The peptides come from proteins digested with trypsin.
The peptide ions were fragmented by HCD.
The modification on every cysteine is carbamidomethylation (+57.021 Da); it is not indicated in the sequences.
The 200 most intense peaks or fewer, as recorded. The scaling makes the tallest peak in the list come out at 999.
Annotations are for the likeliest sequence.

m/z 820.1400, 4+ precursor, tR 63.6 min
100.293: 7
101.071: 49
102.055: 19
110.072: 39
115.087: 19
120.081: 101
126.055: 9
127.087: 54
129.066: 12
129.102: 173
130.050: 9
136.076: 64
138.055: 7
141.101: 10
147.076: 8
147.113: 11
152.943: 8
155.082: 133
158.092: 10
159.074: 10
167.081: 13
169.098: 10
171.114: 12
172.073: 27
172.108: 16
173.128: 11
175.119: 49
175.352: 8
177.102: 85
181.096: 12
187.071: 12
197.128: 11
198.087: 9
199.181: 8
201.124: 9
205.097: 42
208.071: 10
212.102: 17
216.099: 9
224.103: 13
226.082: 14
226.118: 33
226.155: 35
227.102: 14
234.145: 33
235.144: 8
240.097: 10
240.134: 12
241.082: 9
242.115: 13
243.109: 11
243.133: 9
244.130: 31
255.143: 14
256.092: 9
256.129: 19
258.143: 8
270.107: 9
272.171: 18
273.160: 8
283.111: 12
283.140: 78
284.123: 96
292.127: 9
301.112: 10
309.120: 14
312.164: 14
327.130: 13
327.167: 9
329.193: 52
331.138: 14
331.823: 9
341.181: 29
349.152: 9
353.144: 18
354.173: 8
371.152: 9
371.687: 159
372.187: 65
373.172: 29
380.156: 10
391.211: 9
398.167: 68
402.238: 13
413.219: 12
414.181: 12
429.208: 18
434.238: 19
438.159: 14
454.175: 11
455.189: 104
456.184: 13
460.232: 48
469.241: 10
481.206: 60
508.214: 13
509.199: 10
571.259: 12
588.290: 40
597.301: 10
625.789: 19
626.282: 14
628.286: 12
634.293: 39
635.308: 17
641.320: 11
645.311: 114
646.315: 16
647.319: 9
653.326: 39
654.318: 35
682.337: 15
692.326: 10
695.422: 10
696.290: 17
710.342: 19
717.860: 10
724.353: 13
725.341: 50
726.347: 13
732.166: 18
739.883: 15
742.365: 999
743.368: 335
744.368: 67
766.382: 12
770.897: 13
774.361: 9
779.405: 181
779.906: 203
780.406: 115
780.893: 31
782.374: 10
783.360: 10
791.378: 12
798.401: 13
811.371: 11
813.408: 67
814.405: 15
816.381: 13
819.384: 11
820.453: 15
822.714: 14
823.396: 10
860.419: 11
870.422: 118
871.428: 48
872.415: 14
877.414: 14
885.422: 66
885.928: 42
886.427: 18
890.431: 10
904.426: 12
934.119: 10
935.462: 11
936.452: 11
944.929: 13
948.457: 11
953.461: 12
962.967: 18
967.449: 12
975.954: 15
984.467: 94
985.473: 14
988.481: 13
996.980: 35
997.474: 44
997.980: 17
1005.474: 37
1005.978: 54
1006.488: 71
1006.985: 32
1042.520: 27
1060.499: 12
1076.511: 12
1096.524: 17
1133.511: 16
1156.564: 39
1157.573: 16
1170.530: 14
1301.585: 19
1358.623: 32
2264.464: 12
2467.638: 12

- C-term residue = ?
  Arginine, R.

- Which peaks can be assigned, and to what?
  101.07 = Imm-Q, 102.06 = Imm-E, 120.08 = Imm-F, 127.09 = int. GP-CO, 129.07 = int. GA, 141.10 = int. PA-CO, 155.08 = int. GP, 158.09 = y1-NH3+, 159.07 = int. DA-CO, 169.10 = int. PA, 171.11 = int. GL, 172.07 = int. NG, 175.12 = y1+, 177.10 = a2+, 187.07 = int. DA, 205.10 = b2+, 224.10 = int. PGS-H2O, 226.12 = int. AGP, 226.16 = int. PK, 227.10 = int. EP, 240.13 = int. SGL-H2O, 242.12 = int. PGS, 243.11 = int. NGA, 255.14 = y2-NH3+, 258.14 = int. SGL, 272.17 = y2+, 283.14 = int. PGQ, 284.12 = int. GEP, 292.13 = b3+, 301.11 = int. GEN, 312.16 = y3-NH3+, 329.19 = y3+, 331.14 = b4-H2O+, 349.15 = b4+, 371.69 = y7++, 372.19 = int. DGAK, 373.17 = int. SGLD, 398.17 = int. PGEN, 414.18 = int. PGQM, 455.19 = int. PGENG, 460.23 = y4+, 571.26 = y5-NH3+, 588.29 = y5+, 625.79 = y13-NH3++, 628.29 = y6-NH3+, 645.31 = y6+, 646.32 = y6+ isotope, 647.32 = y6+ 2nd isotope, 725.34 = y7-NH3+, 726.35 = y7-NH3+ isotope, 742.37 = y7+, 743.37 = y7+ isotope, 744.37 = y7+ 2nd isotope, 813.41 = y8+, 814.41 = y8+ isotope, 816.38 = b9-NH3+, 870.42 = y9+, 871.43 = y9+ isotope, 872.42 = b10-H2O+, 885.42 = b20++, 885.93 = b20++ isotope, 886.43 = b20++ 2nd isotope, 890.43 = b10+, 953.46 = b22-H2O++, 967.45 = y10-NH3+, 984.47 = y10+, 985.47 = y10+ isotope, 996.98 = b23-H2O++, 997.47 = b23-H2O++ isotope, 997.98 = b23-H2O++ 2nd isotope, 1005.47 = b11+, 1005.98 = b23++, 1006.49 = b23++ isotope, 1006.99 = b23++ 2nd isotope, 1076.51 = b12+, 1133.51 = b13+, 1170.53 = y12+, 1358.62 = b16+

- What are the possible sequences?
  GFSGLDGAKGDAGPAGPKGEPGSPGENGAPGQMGPR
Confidence: confident

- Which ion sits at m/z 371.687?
  Ion: y7++. m/z: 371.687. Corresponds to the last 7 residues (PGQMGPR), charge 2+.

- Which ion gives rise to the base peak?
  For m/z 742.365, the assignment is y7+: the last 7 residues (PGQMGPR), charge 1+.